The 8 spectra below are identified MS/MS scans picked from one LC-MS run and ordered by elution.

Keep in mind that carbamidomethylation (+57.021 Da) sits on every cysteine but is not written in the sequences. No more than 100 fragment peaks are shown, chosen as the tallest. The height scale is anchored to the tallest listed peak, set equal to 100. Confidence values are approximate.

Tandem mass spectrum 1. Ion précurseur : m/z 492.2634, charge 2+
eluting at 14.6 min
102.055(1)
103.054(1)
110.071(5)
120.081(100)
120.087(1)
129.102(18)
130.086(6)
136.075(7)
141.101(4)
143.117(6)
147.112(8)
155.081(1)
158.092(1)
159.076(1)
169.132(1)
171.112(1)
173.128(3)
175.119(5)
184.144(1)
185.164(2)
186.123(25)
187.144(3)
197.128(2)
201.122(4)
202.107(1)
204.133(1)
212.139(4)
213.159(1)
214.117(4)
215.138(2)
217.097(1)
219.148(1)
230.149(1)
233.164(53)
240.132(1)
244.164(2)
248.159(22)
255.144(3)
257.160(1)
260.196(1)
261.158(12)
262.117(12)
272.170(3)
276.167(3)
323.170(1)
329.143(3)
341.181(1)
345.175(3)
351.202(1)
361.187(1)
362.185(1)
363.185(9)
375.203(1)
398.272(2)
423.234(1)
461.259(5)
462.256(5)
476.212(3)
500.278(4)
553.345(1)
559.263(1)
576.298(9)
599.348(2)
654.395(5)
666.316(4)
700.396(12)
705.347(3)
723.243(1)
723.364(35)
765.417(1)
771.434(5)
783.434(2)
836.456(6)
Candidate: FLFNVDTK (prob. 98%)
Bond coverage: 6 of 7; From protein: Protein YIPF1 homolog (yipf1, Q54TS4); Protein's organism: Dictyostelium discoideum
Labelled peaks: 120.081 [imm. F] | 129.102 [y1-H2O] | 130.086 [y1-NH3] | 147.112 [y1] | 186.123 [internal-NV-CO] | 214.117 [internal-NV] | 230.149 [y2-H2O] | 233.164 [a2] | 248.159 [y2] | 261.158 [b2] | 262.117 [internal-FN] | 329.143 [internal-NVD] | 345.175 [y3-H2O] | 361.187 [internal-FNV] | 362.185 [y6²⁺] | 363.185 [y3] | 375.203 [internal-LFN] | 462.256 [y4] | 476.212 [internal-FNVD] | 576.298 [y5] | 705.347 [y6-H2O] | 723.364 [y6]

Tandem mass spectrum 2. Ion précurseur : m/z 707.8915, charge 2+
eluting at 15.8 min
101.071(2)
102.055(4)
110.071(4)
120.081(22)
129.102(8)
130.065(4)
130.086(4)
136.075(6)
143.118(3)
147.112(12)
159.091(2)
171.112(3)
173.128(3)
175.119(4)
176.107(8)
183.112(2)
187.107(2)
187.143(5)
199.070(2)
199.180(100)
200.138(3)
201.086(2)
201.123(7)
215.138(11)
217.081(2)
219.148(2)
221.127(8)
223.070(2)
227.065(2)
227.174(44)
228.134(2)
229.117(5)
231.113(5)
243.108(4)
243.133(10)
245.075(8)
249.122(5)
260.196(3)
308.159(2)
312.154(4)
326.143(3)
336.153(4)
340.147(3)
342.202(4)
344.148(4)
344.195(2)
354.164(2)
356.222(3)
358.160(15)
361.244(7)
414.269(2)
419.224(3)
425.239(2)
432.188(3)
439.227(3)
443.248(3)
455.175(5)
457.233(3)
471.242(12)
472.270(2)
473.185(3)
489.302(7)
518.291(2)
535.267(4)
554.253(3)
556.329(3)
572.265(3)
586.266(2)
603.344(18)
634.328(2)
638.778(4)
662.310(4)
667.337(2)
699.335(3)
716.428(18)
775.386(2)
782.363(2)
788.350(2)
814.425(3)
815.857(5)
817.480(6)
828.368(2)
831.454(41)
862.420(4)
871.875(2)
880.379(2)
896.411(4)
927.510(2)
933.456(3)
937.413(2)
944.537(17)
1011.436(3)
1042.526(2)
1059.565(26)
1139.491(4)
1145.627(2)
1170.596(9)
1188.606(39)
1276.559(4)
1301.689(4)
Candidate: LLEDIDLNQTIK (prob. 99%)
Bond coverage: 11 of 11; From protein: Gamma-soluble NSF attachment protein (snpC, Q9U9R7); Protein's organism: Dictyostelium discoideum
Labelled peaks: 101.071 [imm. Q] | 102.055 [imm. E] | 129.102 [y1-H2O] | 130.086 [y1-NH3] | 147.112 [y1] | 187.143 [internal-TI-CO] | 199.180 [a2] | 200.138 [internal-LN-CO] | 201.123 [internal-DI-CO] | 215.138 [internal-TI] | 217.081 [internal-ED-CO] | 227.065 [internal-ED-H2O] | 227.174 [b2] | 228.134 [internal-LN] | 229.117 [internal-DI] | 243.108 [internal-NQ] | 243.133 [internal-LE] | 245.075 [internal-ED] | 260.196 [y2] | 340.147 [internal-LED-H2O] | 342.202 [internal-IDL] | 358.160 [internal-LED] | 361.244 [y3] | 443.248 [a4] | 471.242 [b4] | 472.270 [y4-NH3] | 473.185 [internal-EDID] | 489.302 [y4] | 603.344 [y5] | 716.428 [y6] | 814.425 [y7-NH3] | 831.454 [y7] | 927.510 [y8-NH3] | 944.537 [y8] | 1059.565 [y9] | 1170.596 [y10-H2O] | 1188.606 [y10] | 1301.689 [y11]

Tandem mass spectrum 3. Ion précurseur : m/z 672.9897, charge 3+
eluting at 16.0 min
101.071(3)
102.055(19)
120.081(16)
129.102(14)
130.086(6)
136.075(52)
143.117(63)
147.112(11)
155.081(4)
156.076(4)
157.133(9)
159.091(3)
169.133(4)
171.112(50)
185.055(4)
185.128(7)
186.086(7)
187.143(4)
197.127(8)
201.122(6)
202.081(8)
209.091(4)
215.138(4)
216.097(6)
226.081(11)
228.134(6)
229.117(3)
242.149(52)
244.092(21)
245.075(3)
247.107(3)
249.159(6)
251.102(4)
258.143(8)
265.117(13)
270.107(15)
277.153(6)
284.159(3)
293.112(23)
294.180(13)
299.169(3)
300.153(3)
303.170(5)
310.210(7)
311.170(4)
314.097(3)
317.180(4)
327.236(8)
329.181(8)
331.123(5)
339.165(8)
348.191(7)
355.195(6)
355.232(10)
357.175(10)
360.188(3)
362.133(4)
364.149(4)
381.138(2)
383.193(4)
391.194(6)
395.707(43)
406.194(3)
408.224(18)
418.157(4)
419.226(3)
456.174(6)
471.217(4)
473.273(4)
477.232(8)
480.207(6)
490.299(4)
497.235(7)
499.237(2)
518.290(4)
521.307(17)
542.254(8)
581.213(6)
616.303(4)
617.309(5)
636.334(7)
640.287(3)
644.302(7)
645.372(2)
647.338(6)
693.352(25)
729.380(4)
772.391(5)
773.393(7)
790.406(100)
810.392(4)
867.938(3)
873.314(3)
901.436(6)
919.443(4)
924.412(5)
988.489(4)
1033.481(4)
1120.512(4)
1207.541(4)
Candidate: AVALYEYSSNEPGDINFK (prob. 99%)
Bond coverage: 16 of 17; From protein: WH2 domain-containing protein (DDB_G0269708, Q55DC0); Protein's organism: Dictyostelium discoideum
Labelled peaks: 102.055 [imm. E] | 120.081 [imm. F] | 129.102 [y1-H2O] | 130.086 [y1-NH3] | 136.075 [imm. Y] | 143.117 [a2] | 147.112 [y1] | 155.081 [internal-PG] | 157.133 [internal-AL-CO] | 171.112 [b2] | 185.128 [internal-AL] | 201.122 [internal-DI-CO] | 202.081 [internal-SN] | 216.097 [internal-NE-CO] | 226.081 [internal-NE-H2O] | 228.134 [internal-IN] | 229.117 [internal-DI] | 242.149 [b3] | 244.092 [internal-NE] | 251.102 [internal-YS] | 265.117 [internal-YE-CO] | 270.107 [internal-PGD] | 277.153 [y2-NH3] | 293.112 [internal-YE] | 294.180 [y2] | 327.236 [a4] | 331.123 [internal-SNE] | 348.191 [internal-ALY] | 355.232 [b4] | 383.193 [internal-PGDI] | 391.194 [y3-NH3] | 395.707 [y7²⁺] | 406.194 [internal-LYE] | 408.224 [y3] | 418.157 [internal-SSNE] | 456.174 [internal-YEY] | 477.232 [internal-ALYE] | 490.299 [a5] | 497.235 [internal-PGDIN] | 518.290 [b5] | 521.307 [y4] | 636.334 [y5] | 644.302 [internal-PGDINF] | 647.338 [b6] | 693.352 [y6] | 772.391 [y7-H2O] | 790.406 [y7] | 810.392 [b7] | 901.436 [y8-H2O] | 919.443 [y8] | 1033.481 [y9] | 1120.512 [y10] | 1207.541 [y11]

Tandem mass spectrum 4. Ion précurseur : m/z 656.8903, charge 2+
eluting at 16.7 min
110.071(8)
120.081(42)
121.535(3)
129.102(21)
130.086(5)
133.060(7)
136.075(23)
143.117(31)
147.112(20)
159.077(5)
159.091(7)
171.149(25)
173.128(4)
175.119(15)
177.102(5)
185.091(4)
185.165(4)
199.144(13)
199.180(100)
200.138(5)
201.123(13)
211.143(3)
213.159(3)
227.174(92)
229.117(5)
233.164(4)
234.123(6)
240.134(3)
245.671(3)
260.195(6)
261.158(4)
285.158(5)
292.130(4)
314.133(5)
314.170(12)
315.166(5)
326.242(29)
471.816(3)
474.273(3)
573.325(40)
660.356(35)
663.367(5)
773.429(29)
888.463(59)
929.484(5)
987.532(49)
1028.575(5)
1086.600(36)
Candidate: LIVVDISPSELK (prob. 99%)
Bond coverage: 7 of 11; From protein: AB hydrolase-1 domain-containing protein (DDB_G0278415, Q54Y48); Protein's organism: Dictyostelium discoideum
Labelled peaks: 129.102 [y1-H2O] | 130.086 [y1-NH3] | 147.112 [y1] | 171.149 [internal-VV-CO] | 173.128 [internal-IS-CO] | 185.091 [internal-SP] | 185.165 [internal-IV-CO] | 199.144 [internal-VV] | 199.180 [a2] | 201.123 [internal-IS] | 213.159 [internal-IV] | 227.174 [b2] | 229.117 [internal-DI] | 260.195 [y2] | 314.133 [internal-PSE] | 314.170 [internal-VVD] | 326.242 [b3] | 573.325 [y5] | 660.356 [y6] | 888.463 [y8] | 987.532 [y9] | 1086.600 [y10]

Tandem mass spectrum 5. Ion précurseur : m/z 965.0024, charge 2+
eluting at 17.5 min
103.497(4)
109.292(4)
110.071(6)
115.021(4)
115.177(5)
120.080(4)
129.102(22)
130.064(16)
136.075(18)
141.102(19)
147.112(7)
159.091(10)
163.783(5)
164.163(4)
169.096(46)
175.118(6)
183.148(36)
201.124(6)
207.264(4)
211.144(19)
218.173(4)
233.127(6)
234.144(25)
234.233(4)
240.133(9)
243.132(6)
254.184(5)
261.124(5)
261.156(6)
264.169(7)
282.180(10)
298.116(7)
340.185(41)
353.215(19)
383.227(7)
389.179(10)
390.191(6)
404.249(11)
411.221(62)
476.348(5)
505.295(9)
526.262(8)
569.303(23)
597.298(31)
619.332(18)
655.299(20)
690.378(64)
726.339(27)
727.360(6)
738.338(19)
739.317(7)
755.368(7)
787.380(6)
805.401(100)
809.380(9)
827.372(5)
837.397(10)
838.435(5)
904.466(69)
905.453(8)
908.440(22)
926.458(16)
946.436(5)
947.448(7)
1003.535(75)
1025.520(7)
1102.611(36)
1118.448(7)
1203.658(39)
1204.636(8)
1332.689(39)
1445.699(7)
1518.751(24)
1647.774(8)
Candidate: APIEWETVVVDANTGISK (prob. 99%)
Bond coverage: 15 of 17; From protein: Isocitrate dehydrogenase [NAD] regulatory subunit A, mitochondrial (idhA, Q55BI2); Protein's organism: Dictyostelium discoideum
Labelled peaks: 129.102 [y1-H2O] | 141.102 [a2] | 147.112 [y1] | 159.091 [imm. W] | 169.096 [b2] | 183.148 [internal-PI-CO] | 201.124 [internal-TV] | 211.144 [internal-PI] | 234.144 [y2] | 243.132 [internal-IE] | 254.184 [a3] | 264.169 [b3-H2O] | 282.180 [b3] | 340.185 [internal-PIE] | 383.227 [a4] | 404.249 [y4] | 411.221 [b4] | 505.295 [y5] | 526.262 [internal-PIEW] | 569.303 [a5] | 597.298 [b5] | 619.332 [y6] | 690.378 [y7] | 726.339 [b6] | 787.380 [y8-H2O] | 805.401 [y8] | 809.380 [b7-H2O] | 904.466 [y9] | 908.440 [b8-H2O] | 926.458 [b8] | 1003.535 [y10] | 1025.520 [b9] | 1102.611 [y11] | 1203.658 [y12] | 1332.689 [y13] | 1518.751 [y14]

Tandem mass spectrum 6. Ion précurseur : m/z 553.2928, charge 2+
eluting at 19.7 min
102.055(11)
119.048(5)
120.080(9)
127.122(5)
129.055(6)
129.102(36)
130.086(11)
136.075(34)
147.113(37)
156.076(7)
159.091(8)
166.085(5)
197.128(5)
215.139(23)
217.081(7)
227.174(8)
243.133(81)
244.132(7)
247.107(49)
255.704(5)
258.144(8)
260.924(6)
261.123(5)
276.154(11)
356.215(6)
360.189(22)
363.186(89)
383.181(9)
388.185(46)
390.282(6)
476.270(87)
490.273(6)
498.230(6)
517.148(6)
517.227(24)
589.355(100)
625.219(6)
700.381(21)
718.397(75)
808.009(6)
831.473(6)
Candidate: [Gln->pyro-Glu]-QYLEILSEK (prob. 98%)
Bond coverage: 7 of 8; From protein: Elongation factor Ts, mitochondrial (tsfm, Q54LV3); Protein's organism: Dictyostelium discoideum
Labelled peaks: 102.055 [imm. E] | 129.102 [y1-H2O] | 130.086 [y1-NH3] | 136.075 [imm. Y] | 147.113 [y1] | 215.139 [internal-LE-CO] | 217.081 [internal-SE] | 227.174 [internal-IL] | 243.133 [internal-LE] | 247.107 [a2] | 258.144 [y2-H2O] | 276.154 [y2] | 356.215 [internal-LEI] | 360.189 [a3] | 363.186 [y3] | 388.185 [b3] | 476.270 [y4] | 517.227 [b4] | 589.355 [y5] | 700.381 [y6-H2O] | 718.397 [y6] | 831.473 [y7]

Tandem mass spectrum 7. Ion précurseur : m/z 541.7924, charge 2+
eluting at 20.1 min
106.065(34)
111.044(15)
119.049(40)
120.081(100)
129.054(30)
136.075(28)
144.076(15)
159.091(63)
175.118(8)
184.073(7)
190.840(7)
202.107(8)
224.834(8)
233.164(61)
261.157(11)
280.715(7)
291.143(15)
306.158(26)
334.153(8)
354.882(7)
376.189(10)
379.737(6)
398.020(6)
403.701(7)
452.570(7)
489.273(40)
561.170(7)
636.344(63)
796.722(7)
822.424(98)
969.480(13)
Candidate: LFWFLSNR (prob. 95%)
Bond coverage: 6 of 7; From protein: Mitochondrial genome maintenance protein mgm101 homolog (mgm101, Q8MYF0); Protein's organism: Dictyostelium discoideum
Labelled peaks: 120.081 [imm. F] | 159.091 [imm. W] | 175.118 [y1] | 233.164 [a2] | 261.157 [b2] | 306.158 [internal-FW-CO] | 334.153 [internal-FW] | 376.189 [y3] | 489.273 [y4] | 636.344 [y5] | 822.424 [y6] | 969.480 [y7]

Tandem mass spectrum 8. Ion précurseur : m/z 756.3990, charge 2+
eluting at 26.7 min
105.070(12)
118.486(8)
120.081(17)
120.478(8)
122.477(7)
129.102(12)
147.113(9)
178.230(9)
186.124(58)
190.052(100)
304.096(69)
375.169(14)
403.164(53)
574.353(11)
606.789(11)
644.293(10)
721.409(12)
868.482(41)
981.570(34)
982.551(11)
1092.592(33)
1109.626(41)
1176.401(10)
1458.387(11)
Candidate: [Acetyl]-M[Oxidation]NVQLFFNLLSK (prob. 98%)
Bond coverage: 8 of 11; From protein: Endothelial monocyte-activating polypeptide II pro-EMAP II family protein (DDB_G0291926, Q54DX3); Protein's organism: Dictyostelium discoideum
Labelled peaks: 120.081 [imm. F] | 129.102 [y1-H2O] | 147.113 [y1] | 190.052 [b1] | 304.096 [b2] | 375.169 [a3] | 403.164 [b3] | 574.353 [y5] | 644.293 [b5] | 721.409 [y6] | 868.482 [y7] | 981.570 [y8] | 1092.592 [y9-NH3] | 1109.626 [y9]

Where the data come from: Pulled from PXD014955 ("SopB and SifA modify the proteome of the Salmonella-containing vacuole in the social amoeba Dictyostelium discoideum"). Species in the dataset: Dictyostelium discoideum and Salmonella enterica subsp. enterica serovar Typhimurium str. 14028S. Conditions of this sample: fraction: gel slice 7. Digest: trypsin. Precursors were fragmented using HCD; instrument: Q Exactive.